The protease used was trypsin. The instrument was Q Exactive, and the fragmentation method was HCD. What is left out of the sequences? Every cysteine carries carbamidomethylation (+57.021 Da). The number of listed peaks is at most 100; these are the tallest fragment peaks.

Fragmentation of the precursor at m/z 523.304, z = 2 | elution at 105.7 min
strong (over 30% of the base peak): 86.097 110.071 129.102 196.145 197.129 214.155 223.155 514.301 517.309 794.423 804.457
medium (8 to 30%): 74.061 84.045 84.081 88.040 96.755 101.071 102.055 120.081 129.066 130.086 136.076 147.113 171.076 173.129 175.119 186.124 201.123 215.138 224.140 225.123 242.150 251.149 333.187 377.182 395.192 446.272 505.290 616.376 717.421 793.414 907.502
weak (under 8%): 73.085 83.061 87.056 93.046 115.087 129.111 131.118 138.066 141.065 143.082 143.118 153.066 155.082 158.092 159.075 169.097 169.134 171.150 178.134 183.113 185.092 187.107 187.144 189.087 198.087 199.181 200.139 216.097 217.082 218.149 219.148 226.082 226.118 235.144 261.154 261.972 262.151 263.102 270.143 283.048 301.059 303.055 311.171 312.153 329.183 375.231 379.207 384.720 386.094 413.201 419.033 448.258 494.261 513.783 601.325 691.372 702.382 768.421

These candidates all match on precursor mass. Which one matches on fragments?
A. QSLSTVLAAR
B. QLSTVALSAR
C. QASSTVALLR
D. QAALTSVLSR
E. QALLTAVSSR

QLSTVALSAR, labeled B.

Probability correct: 99%
Identified fragments:
74.061	immonium T
84.045	immonium Q-17
86.097	immonium L/I
101.071	a1
158.092	y1-17
175.119	y1
214.155	a2
224.140	b2-18
225.123	b2-17
242.150	b2
311.171	b3-18
312.153	b3-17
329.183	b3
333.187	y3
413.201	b4-17
446.272	y4
514.301	parent-18(2+)
517.309	y5
616.376	y6
717.421	y7
804.457	y8